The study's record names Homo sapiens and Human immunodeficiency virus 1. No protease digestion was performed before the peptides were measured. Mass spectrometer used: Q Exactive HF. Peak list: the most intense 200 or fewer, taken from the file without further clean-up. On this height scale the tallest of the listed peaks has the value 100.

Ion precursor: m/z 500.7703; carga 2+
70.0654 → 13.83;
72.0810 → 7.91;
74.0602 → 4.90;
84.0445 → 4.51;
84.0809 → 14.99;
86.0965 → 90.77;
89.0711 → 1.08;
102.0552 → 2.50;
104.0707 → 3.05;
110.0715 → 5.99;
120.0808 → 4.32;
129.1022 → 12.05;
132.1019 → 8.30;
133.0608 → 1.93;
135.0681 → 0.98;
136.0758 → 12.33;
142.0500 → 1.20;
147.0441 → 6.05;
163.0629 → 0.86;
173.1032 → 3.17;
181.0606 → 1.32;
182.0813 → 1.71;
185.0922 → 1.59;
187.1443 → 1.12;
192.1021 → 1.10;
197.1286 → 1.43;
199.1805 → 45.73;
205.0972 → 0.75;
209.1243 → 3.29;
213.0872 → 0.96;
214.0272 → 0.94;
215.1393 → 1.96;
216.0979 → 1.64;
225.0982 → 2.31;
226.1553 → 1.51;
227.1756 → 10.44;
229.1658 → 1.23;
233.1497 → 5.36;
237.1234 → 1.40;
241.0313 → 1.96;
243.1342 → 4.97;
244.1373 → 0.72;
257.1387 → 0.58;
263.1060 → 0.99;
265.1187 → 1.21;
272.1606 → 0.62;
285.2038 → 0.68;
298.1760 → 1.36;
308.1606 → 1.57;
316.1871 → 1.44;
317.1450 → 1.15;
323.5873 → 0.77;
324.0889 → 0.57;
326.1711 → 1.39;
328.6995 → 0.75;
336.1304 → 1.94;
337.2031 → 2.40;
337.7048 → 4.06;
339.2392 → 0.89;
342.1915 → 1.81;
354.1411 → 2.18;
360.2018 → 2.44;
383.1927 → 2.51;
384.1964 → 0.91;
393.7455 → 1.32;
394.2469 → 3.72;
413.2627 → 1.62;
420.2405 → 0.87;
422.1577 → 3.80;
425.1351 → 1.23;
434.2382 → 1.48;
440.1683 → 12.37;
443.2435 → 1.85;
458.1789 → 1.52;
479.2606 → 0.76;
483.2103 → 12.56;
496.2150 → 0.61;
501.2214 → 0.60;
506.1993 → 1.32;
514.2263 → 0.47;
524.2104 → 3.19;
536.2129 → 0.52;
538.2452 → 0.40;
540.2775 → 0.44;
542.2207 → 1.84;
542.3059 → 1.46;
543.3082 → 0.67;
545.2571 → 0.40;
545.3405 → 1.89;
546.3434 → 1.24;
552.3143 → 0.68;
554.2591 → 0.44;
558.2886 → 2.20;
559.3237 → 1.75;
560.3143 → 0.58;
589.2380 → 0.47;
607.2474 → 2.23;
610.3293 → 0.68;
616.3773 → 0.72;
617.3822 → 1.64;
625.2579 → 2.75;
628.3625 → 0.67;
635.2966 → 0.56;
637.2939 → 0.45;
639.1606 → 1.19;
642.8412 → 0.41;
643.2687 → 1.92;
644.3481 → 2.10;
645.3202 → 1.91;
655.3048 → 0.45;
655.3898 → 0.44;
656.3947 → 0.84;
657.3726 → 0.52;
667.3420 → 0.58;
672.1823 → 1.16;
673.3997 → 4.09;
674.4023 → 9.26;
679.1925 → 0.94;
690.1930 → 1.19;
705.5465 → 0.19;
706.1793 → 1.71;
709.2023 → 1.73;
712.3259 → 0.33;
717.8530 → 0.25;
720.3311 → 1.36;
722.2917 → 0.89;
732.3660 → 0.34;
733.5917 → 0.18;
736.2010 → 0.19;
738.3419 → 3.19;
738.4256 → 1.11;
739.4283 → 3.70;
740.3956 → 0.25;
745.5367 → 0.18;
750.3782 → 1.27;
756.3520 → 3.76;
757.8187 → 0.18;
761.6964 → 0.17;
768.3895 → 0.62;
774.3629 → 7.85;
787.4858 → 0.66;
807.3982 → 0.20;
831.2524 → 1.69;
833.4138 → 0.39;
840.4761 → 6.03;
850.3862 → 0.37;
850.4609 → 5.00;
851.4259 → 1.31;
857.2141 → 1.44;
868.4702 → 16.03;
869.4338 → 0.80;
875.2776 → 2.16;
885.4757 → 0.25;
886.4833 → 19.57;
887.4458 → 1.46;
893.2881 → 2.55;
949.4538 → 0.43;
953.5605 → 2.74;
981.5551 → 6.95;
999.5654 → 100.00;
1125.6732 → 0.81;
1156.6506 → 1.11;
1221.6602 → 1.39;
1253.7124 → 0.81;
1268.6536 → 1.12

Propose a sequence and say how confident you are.
LIESHSTTL
Reliability: 0.99

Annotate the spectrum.
74.06 Imm-T, 84.04 Imm-E-H2O, 86.10 Imm-L/I, 102.06 Imm-E, 110.07 Imm-H, 132.10 y1, 199.18 a2, 215.14 y2-H2O, 227.18 b2, 233.15 y2, 316.19 y3-H2O, 336.13 ESH-H2O internal, 354.14 ESH internal, 540.28 y5-H2O, 558.29 y5, 645.32 y6, 667.34 b6, 740.40 a7, 750.38 b7-H2O, 756.35 y7-H2O, 768.39 b7, 774.36 y7, 851.43 b8-H2O, 869.43 b8, 887.45 y8
Probable co-eluting peptide: SQPKIVKWDRDM [z=3] - 216.10 b2, 536.21 y4, 722.29 y5, 850.39 y6, 949.45 y7